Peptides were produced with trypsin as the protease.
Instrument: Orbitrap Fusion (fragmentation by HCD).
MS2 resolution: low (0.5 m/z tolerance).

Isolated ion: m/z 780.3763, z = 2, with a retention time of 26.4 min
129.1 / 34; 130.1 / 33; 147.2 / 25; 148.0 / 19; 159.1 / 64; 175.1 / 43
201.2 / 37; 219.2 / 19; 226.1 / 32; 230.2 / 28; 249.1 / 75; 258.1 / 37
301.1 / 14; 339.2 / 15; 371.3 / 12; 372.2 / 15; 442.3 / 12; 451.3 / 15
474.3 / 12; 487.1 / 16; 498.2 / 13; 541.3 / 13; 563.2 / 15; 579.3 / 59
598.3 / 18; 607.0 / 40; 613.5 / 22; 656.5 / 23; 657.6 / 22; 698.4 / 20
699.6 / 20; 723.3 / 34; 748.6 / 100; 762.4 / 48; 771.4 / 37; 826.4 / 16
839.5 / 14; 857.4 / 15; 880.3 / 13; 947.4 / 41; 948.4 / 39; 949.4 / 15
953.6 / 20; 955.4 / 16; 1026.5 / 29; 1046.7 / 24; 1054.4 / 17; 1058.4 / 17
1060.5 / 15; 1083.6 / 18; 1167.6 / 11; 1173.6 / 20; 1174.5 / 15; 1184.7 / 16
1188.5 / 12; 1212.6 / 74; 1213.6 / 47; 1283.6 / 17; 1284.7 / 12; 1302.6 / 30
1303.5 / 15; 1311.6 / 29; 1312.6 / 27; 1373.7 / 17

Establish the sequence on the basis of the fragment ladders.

In neutral form, the 2+ precursor at m/z 780.3763 has a mass of 1558.738 Da.

y ions in order from the C-terminus, measured from water plus a proton (19.018):
y2 249.1: +230.1 = a gap (could be D + D, or E + T, or M + V, in either order)
y(n) 947.4: +698.3 = a gap of unknown composition
y(n) 1060.5: +113.1 = L/I
y(n) 1188.5: +128.0 = K/Q
y(n) 1302.6: +114.1 = N
y(n) 1373.7: +71.1 = A
How far from the last y ion to MH+? 186.0 = W

b series, reading in from the N-terminus, initial value a proton (1.007):
b2 258.1: +257.1 = a gap (could be A + W, or E + K/Q, or R + T, in either order)
b3 372.2: +114.1 = N
b(n) 1026.5: +654.3 = a gap of unknown composition
b(n) 1083.6: +57.1 = G
b(n) 1212.6: +129.0 = E
b(n) 1311.6: +99.0 = V
Going from the last b ion to the whole peptide (MH+ minus water): 230.1 = a gap (could be D + D, or E + T, or M + V, in either order)

From b 1026.5, y 947.4 and the neutral mass: 413.1 = a gap of unknown composition

These singly charged ions give only part of the sequence: WAN(K/Q)L[413.1]GEV[230.1]. L = Leu or Ile.

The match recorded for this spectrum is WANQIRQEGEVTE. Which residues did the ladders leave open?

413.1: RQE, 413.202 by calculation
230.1: TE, 230.090 by calculation
Total: 1558.738 Da calculated, 1558.738 Da from the precursor.

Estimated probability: 0.99
Peak identities:
| m/z | ion |
|---|---|
| 249.1 | y2 |
| 1212.6 | b10 |
| 1213.6 | b10 M+1 |
| 947.4 | y8 |
| 607.0 | b10^2 |
| 771.4 | precursor-H2O^2 |
| 258.1 | b2 |
| 1302.6 | y11 |
| 1026.5 | b8 |
| 1311.6 | b11 |
| 230.2 | a2 |
| 1312.6 | b11 M+1 |
| 656.5 | b11^2 |
| 1083.6 | b9 |
| 1373.7 | y12 |
| 1060.5 | y9 |
| 1303.5 | y11 M+1 |
| 372.2 | b3 |
| 474.3 | y8^2 |
| 1188.5 | y10 |